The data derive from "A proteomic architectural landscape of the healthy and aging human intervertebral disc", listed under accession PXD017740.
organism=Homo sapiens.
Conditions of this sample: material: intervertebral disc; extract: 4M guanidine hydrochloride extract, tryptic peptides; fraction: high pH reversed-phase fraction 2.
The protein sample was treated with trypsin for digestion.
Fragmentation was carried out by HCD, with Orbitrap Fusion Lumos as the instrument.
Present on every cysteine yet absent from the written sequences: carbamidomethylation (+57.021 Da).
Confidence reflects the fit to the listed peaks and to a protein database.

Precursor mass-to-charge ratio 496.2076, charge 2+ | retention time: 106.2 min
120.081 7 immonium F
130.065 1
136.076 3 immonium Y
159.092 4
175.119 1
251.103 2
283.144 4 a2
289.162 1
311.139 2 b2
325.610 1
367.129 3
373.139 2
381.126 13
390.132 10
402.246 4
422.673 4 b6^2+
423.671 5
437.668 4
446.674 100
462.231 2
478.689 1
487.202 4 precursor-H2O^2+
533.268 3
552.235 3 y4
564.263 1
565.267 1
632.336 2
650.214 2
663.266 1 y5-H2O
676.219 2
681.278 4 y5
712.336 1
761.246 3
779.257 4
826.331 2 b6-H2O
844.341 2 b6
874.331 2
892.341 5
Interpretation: FYEKEM(+15.99)E
How sure: tentative